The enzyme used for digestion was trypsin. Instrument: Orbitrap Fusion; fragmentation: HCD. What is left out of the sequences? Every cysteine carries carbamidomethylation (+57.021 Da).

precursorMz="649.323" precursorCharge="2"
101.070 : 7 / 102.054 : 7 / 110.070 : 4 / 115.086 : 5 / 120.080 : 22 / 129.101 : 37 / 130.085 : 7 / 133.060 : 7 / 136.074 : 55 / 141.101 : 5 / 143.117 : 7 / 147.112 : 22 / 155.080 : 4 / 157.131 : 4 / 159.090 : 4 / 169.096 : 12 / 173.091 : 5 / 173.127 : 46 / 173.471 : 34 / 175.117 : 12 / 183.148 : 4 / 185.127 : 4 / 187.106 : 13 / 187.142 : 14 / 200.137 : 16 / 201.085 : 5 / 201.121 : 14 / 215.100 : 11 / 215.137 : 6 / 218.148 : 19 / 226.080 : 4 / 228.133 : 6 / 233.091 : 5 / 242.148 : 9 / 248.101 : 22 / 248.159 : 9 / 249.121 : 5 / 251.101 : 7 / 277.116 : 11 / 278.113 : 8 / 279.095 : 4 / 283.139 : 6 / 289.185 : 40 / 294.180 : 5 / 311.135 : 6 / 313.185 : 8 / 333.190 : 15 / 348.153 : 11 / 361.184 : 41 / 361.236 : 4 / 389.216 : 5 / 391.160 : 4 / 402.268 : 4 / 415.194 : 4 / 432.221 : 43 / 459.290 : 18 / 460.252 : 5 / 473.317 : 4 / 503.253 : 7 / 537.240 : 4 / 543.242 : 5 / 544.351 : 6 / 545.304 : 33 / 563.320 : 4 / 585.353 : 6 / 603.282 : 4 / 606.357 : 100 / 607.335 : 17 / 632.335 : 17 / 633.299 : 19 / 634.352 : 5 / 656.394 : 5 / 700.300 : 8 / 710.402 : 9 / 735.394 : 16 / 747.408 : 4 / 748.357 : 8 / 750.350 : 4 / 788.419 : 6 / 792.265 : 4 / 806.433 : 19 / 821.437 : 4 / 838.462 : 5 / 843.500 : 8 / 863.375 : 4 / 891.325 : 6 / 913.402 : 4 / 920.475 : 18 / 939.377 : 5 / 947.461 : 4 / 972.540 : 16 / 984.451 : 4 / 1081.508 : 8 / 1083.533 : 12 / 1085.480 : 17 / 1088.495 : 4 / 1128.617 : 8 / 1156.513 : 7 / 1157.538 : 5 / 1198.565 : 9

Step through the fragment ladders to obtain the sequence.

The precursor is at m/z 649.323, its charge is 2+, and its neutral mass is 1296.631 Da.

In the y series, reading runs from the C-terminus and begins at water plus a proton (19.018):
y1 147.112: +128.094 = K
y2 248.159: +101.047 = T
y3 361.236: +113.077 = L/I
y5 634.352: +273.116 = maybe C(+57.02) + L/I, or S + W; order not shown
y6 735.394: +101.042 = T
y7 806.433: +71.039 = A
y8 920.475: +114.042 = N
y9 1083.533: +163.058 = Y
y10 1198.565: +115.032 = D
MH+ minus the last y ion: 99.07 = V

Sequence with mass gaps: VDYNAT{273.116}LTK. Each L may be isoleucine.

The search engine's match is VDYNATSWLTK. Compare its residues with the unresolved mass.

273.116: SW, 273.111 by calculation
Total: 1296.635 Da calculated, 1296.631 Da from the precursor.

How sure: 99%
Fragment matches: 136.07 = imm. Y, 129.10 = y1-H2O, 147.11 = y1, 806.43 = y7, 920.48 = y8, 735.39 = y6, 187.11 = a2, 1083.53 = y9, 215.10 = b2, 248.16 = y2, 1198.57 = y10, 130.09 = y1-NH3, 788.42 = y7-H2O, 634.35 = y5, 159.09 = imm. W, 361.24 = y3